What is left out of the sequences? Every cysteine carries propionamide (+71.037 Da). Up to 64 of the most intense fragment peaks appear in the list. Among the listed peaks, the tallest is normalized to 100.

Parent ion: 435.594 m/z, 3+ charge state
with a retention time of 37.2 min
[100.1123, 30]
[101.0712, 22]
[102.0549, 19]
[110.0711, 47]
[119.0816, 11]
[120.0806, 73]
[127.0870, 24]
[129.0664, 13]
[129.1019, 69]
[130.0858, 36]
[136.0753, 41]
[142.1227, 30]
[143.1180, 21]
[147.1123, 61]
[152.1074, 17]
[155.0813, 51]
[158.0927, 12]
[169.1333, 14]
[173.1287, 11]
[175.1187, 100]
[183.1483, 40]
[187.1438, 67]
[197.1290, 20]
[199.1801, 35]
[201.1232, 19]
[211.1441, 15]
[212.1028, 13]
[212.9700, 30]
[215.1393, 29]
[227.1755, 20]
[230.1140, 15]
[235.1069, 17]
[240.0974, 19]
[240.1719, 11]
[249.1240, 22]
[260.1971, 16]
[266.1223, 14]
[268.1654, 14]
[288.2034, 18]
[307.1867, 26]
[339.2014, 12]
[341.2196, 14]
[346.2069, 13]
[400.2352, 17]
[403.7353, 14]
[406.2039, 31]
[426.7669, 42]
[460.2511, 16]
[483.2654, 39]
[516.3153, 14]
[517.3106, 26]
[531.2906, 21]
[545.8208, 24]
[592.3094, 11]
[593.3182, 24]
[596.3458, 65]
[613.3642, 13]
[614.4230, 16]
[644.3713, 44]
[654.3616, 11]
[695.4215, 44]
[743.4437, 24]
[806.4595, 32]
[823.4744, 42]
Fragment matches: y1 = 147.11; y3 = 346.21; y4 = 483.27; y5 = 596.35; y6 = 695.42; y7 = 823.47; y9^2+ = 517.31; y10^2+ = 545.82; b2 = 215.14; y1-H2O = 129.10; y1-NH3 = 130.09; y2-NH3 = 201.12; y7-NH3 = 806.46; b2-H2O = 197.13; a2 = 187.14; int(GPI) = 268.17; int(PIQ) = 339.20; int(IQV) = 341.22; immonium Q = 101.07; immonium H = 110.07
Shortlist: {"LTGPIQVIHQAK": 0.99}
PTMs: none; Calculated mass: 1303.7612 Da; Matched intensity: 39%; Organism: Bos taurus; Residues the ladder does not order: L1-T2, P4-I5, Q10-A11

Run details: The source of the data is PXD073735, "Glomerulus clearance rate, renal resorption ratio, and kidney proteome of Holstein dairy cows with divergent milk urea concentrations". The sample was sourced from Bos taurus. Conditions of this sample: strain: German Holstein; material: kidney cortex and medulla; medium: total mixed ration, 15% crude protein. Enzymatic digestion was performed using trypsin. Note that the instrument was Q Exactive HF.